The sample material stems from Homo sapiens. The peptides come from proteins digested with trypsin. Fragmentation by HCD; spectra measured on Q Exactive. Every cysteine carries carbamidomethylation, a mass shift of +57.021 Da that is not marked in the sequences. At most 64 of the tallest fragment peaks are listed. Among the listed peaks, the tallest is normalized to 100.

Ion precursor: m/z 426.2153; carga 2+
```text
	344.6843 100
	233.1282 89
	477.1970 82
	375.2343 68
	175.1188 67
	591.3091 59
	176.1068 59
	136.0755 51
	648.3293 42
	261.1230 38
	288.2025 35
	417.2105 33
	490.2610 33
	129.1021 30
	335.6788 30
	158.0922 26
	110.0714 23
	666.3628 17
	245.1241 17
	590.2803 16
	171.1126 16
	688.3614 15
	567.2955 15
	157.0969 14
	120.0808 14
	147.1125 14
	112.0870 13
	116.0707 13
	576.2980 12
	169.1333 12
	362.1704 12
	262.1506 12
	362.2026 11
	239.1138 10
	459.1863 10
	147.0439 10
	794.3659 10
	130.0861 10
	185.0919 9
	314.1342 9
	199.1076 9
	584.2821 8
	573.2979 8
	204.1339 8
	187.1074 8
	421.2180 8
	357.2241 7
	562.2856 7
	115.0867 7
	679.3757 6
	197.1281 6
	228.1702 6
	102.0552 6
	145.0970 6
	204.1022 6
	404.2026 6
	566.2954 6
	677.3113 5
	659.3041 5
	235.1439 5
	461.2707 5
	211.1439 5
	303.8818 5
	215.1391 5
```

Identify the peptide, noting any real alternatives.
YPESLSR 0.95

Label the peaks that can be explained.
102.0552,imm. E
112.0870,imm. R-NH3
136.0755,imm. Y
158.0922,y1-NH3
175.1188,y1
233.1282,a2
245.1241,y2-NH3
261.1230,b2
262.1506,y2
314.1342,int(PES)
335.6788,y6-H2O++
344.6843,y6++
357.2241,y3-H2O
362.1704,a3
375.2343,y3
417.2105,prec-H2O++
459.1863,b4-H2O
477.1970,b4
562.2856,a5
573.2979,y5-H2O
590.2803,b5
591.3091,y5
659.3041,b6-H2O
677.3113,b6
688.3614,y6

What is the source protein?
AT-rich interactive domain-containing protein 5B (ARID5B, Q14865), residues 968 to 974.